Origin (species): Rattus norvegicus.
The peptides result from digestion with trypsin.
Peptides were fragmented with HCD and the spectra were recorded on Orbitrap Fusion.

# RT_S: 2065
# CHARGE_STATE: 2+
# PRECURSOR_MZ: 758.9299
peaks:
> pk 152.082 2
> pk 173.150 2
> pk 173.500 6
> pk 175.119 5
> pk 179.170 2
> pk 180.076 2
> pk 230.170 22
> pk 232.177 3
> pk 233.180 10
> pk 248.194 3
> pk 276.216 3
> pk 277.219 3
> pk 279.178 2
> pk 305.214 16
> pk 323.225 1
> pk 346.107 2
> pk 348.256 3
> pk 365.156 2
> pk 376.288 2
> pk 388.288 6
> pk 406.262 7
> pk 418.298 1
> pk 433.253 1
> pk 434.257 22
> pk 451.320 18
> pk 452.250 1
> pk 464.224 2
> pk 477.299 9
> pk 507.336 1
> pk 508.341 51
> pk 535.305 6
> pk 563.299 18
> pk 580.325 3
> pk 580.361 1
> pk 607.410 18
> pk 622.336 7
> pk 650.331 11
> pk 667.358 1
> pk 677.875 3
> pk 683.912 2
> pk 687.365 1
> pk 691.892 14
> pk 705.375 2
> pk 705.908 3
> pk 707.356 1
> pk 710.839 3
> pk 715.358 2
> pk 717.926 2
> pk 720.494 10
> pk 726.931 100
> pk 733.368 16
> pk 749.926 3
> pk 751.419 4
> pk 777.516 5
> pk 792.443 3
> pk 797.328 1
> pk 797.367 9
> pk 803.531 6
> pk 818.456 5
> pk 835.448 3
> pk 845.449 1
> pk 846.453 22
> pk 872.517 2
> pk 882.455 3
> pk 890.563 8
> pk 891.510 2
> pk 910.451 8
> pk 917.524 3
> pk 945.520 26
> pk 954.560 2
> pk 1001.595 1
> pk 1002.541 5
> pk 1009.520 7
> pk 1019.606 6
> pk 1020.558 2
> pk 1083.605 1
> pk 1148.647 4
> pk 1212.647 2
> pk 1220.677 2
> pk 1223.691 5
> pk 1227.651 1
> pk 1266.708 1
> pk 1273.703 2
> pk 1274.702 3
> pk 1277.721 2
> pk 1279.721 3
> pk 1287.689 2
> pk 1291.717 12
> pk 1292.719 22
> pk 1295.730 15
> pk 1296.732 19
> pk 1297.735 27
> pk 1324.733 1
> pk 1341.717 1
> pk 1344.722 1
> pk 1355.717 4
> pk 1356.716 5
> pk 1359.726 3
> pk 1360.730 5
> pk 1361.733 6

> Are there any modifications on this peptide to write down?
Yes. The peptide carries the following: a TMTpro tag on the N-terminus, oxidation on M4 and a TMTpro tag on K8.

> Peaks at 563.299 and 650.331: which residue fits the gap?
The step is 87.032; serine (S) has residue mass 87.032 and matches it.

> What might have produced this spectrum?
  (+304.21)-EESM(+15.99)LVGK(+304.21) (prob. 99%)

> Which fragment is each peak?
prec-CH4SO++ 726.93
y2 508.34
b6-CH4SO 945.52
b1 434.26
b5-CH4SO 846.45
b2 563.30
y3 607.41
y1 451.32
b4-CH4SO 733.37
cleaved tag 305.21
b3 650.33
y4 720.49
b4 797.37
y6-CH4SO 890.56
b5 910.45
a1 406.26
b6 1009.52
a3 622.34
a2 535.31
y5-CH4SO 803.53
y7-CH4SO 1019.61
b7-CH4SO 1002.54
prec-H2O++ 749.93
a5 882.46
y6 954.56
y7 1083.61

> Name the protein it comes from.
G protein-regulated inducer of neurite outgrowth 1 (Gprin1, A0A8I6AJM0), residues 124 to 131.